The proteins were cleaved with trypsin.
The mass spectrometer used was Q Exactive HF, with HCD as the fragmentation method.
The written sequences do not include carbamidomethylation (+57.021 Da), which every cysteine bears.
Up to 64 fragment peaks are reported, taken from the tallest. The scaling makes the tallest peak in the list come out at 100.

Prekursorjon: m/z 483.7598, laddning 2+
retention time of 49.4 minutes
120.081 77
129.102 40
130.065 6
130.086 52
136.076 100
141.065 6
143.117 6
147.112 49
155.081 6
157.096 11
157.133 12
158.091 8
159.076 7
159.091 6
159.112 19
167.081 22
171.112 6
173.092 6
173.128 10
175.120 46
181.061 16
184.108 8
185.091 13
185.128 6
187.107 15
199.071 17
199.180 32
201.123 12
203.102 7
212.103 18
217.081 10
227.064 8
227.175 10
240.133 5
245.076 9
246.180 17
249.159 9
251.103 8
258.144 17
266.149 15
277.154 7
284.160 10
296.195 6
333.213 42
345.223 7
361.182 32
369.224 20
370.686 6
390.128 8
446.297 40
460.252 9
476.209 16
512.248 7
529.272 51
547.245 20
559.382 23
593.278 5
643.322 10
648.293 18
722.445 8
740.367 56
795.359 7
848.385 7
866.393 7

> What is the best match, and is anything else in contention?
* EDYLLSVK, probability 99%

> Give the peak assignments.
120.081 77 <none>
129.102 40 <y1-H2O>
130.065 6 <none>
130.086 52 <y1-NH3>
136.076 100 <Y immonium>
141.065 6 <none>
143.117 6 <none>
147.112 49 <y1>
155.081 6 <none>
157.096 11 <none>
157.133 12 <none>
158.091 8 <none>
159.076 7 <none>
159.091 6 <none>
159.112 19 <none>
167.081 22 <none>
171.112 6 <none>
173.092 6 <none>
173.128 10 <none>
175.120 46 <none>
181.061 16 <none>
184.108 8 <none>
185.091 13 <none>
185.128 6 <none>
187.107 15 <none>
199.071 17 <none>
199.180 32 <none>
201.123 12 <none>
203.102 7 <none>
212.103 18 <none>
217.081 10 <a2>
227.064 8 <b2-H2O>
227.175 10 <none>
240.133 5 <none>
245.076 9 <b2>
246.180 17 <y2>
249.159 9 <none>
251.103 8 <none>
258.144 17 <none>
266.149 15 <none>
277.154 7 <none>
284.160 10 <none>
296.195 6 <none>
333.213 42 <y3>
345.223 7 <none>
361.182 32 <none>
369.224 20 <none>
370.686 6 <none>
390.128 8 <b3-H2O>
446.297 40 <y4>
460.252 9 <none>
476.209 16 <none>
512.248 7 <none>
529.272 51 <none>
547.245 20 <none>
559.382 23 <y5>
593.278 5 <none>
643.322 10 <none>
648.293 18 <none>
722.445 8 <y6>
740.367 56 <none>
795.359 7 <none>
848.385 7 <none>
866.393 7 <none>

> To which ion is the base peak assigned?
Ion: Y immonium. m/z: 136.076. Corresponds to the immonium ion of tyrosine.

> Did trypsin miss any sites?
No missed cleavages.

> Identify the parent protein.
Dynein axonemal heavy chain 7 (Dnah7b, L7N1Y0), residues 256 to 263; number of other genes with the same peptide: 2.

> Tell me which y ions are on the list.
y1, y2, y3, y4, y5 and y6.